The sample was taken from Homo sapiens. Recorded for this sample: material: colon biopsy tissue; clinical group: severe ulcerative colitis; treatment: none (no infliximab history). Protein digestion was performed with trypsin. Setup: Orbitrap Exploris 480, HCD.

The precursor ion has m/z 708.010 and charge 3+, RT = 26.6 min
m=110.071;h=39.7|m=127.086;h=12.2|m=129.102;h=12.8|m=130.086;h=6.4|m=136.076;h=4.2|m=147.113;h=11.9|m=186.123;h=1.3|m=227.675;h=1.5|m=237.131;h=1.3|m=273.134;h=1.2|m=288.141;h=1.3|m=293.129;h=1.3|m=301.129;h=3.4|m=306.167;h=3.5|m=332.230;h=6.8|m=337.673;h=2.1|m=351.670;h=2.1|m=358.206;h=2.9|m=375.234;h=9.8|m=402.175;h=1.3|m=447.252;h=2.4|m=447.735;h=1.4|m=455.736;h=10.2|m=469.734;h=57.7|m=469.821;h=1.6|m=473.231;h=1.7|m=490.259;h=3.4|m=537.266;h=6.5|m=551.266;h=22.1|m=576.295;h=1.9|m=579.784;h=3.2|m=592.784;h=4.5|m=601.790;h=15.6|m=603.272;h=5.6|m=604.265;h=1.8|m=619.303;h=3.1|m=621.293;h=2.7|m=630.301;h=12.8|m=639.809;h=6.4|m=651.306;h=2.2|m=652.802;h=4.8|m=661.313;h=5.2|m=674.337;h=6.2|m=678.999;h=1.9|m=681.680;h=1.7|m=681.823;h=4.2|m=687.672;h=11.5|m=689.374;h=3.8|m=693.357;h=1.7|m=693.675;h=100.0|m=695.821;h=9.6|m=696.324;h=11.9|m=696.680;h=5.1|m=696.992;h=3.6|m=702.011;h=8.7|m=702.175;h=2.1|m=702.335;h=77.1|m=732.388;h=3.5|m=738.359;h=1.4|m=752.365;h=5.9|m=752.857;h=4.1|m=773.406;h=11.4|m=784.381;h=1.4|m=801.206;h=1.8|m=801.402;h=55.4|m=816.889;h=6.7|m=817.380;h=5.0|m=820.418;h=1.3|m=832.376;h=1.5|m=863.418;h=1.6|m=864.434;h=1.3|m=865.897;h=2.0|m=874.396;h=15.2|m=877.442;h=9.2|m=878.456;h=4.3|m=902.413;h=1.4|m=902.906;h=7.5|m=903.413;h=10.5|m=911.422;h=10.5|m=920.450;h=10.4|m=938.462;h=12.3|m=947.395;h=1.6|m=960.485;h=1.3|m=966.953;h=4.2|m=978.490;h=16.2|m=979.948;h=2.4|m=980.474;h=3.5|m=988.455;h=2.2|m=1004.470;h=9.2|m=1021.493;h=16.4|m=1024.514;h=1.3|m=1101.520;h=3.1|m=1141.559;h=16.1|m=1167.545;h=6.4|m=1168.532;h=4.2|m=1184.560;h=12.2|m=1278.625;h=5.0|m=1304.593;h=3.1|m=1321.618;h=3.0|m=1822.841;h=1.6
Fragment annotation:
y1 +K 147.113
y3 +GK(carb) 375.234
y4 +D 490.259
y5 +E 619.303
y6 +L 732.388
y8 +GM 920.450
y9 +T 1021.493
y10 +Y 1184.560
y10++ 592.784
y11 +H 1321.618
y11++ 661.313
b5 603.272
b6 +V 702.335
b6++ 351.670
b7 +V 801.402
b8 +H 938.462
b8++ 469.734
b9 +Y 1101.520
b9++ 551.266
b10++ +T 601.790
b11++ +G 630.301
b12++ +M 695.821
b13++ +L 752.365
b14++ +E 816.889
b15++ +D 874.396
b16++ +G 902.906
b17++ +K(carb) 988.455
y1-H2O 129.102
y1-NH3 130.086
y3-NH3 358.206
y4-NH3 473.231
y9-NH3 1004.470
y11-NH3 1304.593
y11-NH3++ 652.802
b5-H2O++ 293.129
b7-NH3 784.381
b11-H2O++ 621.293
b17-NH3++ 979.948
a6 674.337
a7 773.406
precursor-H2O+++ 702.011
HY-CO internal 273.134
HY internal 301.129
HYT internal 402.175
immonium H 110.071
immonium Y 136.076
b12++ isotope 696.324
b16++ isotope 903.413
Candidate sequences:
- RGQTC(cam)VVHYTGMLEDGK(carb)K: 90%
Modifications: carbamidomethylation on C5 and carbamylation on K17 | Matched intensity: 64% | Bonds covered: 13 of 17 | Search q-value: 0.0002 | Measured neutral mass: 2121.008 Da | Order taken from the database: R1-C5